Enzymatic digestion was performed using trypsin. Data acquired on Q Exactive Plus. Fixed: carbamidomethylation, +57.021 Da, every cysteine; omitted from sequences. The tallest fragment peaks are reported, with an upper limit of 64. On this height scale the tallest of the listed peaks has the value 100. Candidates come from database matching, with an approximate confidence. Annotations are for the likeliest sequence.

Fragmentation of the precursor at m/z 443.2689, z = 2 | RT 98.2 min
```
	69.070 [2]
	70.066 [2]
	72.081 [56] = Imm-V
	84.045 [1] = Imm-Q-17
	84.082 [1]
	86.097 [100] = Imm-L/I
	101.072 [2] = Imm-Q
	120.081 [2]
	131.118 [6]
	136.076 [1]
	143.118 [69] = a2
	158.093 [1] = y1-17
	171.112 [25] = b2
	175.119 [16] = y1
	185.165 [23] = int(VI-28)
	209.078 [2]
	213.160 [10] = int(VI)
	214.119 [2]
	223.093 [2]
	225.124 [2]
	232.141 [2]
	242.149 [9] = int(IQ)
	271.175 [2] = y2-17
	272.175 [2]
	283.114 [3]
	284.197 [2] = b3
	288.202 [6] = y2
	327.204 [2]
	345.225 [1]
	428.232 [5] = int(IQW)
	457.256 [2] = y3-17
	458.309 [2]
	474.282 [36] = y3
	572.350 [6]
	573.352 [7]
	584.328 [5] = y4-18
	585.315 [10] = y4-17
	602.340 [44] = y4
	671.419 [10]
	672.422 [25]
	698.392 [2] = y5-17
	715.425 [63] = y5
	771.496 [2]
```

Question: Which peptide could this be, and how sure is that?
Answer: AVIQWIR, probability 95%